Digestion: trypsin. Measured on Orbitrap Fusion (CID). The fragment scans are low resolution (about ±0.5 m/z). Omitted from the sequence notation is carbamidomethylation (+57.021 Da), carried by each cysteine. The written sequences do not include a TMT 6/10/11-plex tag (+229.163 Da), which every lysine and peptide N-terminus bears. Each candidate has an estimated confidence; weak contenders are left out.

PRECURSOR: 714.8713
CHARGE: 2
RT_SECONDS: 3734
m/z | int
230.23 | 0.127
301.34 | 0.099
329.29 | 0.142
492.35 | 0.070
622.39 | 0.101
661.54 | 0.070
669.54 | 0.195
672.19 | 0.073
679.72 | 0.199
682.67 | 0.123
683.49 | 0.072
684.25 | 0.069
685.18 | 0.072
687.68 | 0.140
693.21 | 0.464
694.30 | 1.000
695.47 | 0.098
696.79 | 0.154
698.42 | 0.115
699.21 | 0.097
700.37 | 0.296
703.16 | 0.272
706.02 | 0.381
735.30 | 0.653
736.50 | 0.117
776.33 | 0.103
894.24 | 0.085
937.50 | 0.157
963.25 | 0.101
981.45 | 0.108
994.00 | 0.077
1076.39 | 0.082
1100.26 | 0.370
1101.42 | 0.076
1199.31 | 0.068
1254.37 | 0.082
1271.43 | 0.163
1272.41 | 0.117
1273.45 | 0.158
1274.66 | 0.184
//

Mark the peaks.
622.39: y5 | 735.30: y6 +L | 937.50: y8 +SD | 1100.26: y9 +Y | 329.29: b1 +V | 492.35: b2 +Y | 694.30: b4 +SD | 894.24: b6 +LS | 981.45: b7 +S | 1254.37: b9 +IC | 1076.39: b8-H2O | 301.34: a1 | 706.02: parent-H2O^2 | 695.47: b4 isotope | 1101.42: y9 isotope

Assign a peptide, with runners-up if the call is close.
VYSDLSSICR
Certainty: 0.99

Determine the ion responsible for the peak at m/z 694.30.
The ion b4 accounts for m/z 694.30: the first 4 residues (VYSD), charge 1+.